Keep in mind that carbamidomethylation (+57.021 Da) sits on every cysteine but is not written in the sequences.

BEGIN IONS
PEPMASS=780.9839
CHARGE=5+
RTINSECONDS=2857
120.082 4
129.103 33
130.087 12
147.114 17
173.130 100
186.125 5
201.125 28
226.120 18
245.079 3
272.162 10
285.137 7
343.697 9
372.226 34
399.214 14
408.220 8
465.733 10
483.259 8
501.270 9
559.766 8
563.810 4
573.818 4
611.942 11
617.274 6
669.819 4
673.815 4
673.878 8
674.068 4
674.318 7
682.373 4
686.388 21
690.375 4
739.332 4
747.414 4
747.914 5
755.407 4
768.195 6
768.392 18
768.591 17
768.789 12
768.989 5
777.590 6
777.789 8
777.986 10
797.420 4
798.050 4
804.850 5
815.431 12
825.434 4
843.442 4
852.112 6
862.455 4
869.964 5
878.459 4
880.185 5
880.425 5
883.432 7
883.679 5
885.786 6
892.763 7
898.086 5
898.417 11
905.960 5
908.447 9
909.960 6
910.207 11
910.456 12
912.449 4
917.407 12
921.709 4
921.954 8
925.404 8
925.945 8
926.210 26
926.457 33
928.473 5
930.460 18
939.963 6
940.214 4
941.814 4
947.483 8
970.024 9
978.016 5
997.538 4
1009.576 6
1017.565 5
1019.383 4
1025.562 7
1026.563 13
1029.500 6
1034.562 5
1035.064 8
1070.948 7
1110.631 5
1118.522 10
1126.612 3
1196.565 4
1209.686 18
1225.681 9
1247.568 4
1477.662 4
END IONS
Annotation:
147.11: y(1)
372.23: y(3)
501.27: y(4)
686.39: y(6)
343.70: y(6)(2+)
815.43: y(7)
408.22: y(7)(2+)
930.46: y(8)
465.73: y(8)(2+)
1118.52: y(10)
559.77: y(10)(2+)
1247.57: y(11)
1477.66: y(13)
739.33: y(13)(2+)
925.40: y(16)(2+)
617.27: y(16)(3+)
898.09: y(23)(3+)
201.13: b(2)
272.16: b(3)
997.54: b(9)
1209.69: b(11)
673.88: b(12)(2+)
747.41: b(13)(2+)
862.46: b(15)(2+)
970.02: b(17)(2+)
1026.56: b(18)(2+)
928.47: b(24)(3+)
947.48: b(25)(3+)
1029.50: b(27)(3+)
129.10: y(1)-H2O
130.09: y(1)-NH3
483.26: y(4)-H2O
797.42: y(7)-H2O
399.21: y(7)-H2O(2+)
912.45: y(8)-H2O
1017.57: b(18)-H2O(2+)
173.13: a(2)
768.20: precursor-CH4SO(5+)
777.59: precursor-NH3(5+)
186.13: internal-GK
226.12: internal-PQ
245.08: internal-DE
285.14: internal-HF
120.08: imm. F
747.91: b(13)(2+) 13C
768.39: precursor-CH4SO(5+) 13C
768.59: precursor-CH4SO(5+) 13C2
768.79: precursor-CH4SO(5+) 13C3
777.79: precursor-NH3(5+) 13C
777.99: precursor-NH3(5+) 13C2
898.42: y(23)(3+) 13C
Ranking:
1. SIAIMRPNNLVHFTESKLPQM(ox)ETEGMDEGKEPQK - 90%
2. SIAIM(ox)RPNNLVHFTESKLPQMETEGMDEGKEPQK - 10%
Localization is not certain.
Modifications: oxidation on M21
Mass error: -0.6 ppm
Backbone bonds with an ion: 19 of 33
Residues the ladder does not order: S1-I2, I4-N9, L10-V11, T14-E15, S16-K17, P19-M21, E22-T23, G29-K30, P32-Q33

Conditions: Proteolytic enzyme: trypsin. Acquired on Orbitrap Exploris 480 with HCD.